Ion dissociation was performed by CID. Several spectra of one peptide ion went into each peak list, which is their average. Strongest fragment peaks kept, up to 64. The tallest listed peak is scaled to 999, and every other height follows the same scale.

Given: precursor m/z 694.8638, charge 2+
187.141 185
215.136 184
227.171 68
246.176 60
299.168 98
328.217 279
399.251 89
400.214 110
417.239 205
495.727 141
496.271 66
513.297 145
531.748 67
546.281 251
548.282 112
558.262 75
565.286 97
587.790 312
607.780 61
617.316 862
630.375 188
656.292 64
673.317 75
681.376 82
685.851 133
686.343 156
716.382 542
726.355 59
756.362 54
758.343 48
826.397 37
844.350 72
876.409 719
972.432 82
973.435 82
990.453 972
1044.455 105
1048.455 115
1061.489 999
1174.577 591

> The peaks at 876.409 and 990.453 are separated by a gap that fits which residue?
Measured gap 114.044 versus residue mass 114.043: a match to asparagine (N).

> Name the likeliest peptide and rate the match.
TLLANC[+57.0215]VAEGNVK - 99%

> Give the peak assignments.
* 187.141 = a(2)
* 215.136 = b(2)
* 227.171 = int LL
* 246.176 = y(2)
* 299.168 = int LAN
* 328.217 = b(3)
* 399.251 = b(4)
* 400.214 = y(4)-NH3
* 417.239 = y(4)
* 495.727 = y(9)²⁺
* 496.271 = b(5)-NH3
* 513.297 = b(5)
* 546.281 = y(5)
* 587.790 = y(11)²⁺
* 617.316 = y(6)
* 656.292 = b(6)-NH3
* 673.317 = b(6)
* 685.851 = p-H2O²⁺
* 686.343 = p-NH3²⁺
* 716.382 = y(7)
* 826.397 = b(8)-NH3
* 876.409 = y(8)
* 972.432 = y(9)-H2O
* 973.435 = y(9)-NH3
* 990.453 = y(9)
* 1044.455 = y(10)-NH3
* 1061.489 = y(10)
* 1174.577 = y(11)

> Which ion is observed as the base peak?
m/z 1061.489 is y(10): the last 10 residues (ANCVAEGNVK), charge 1+.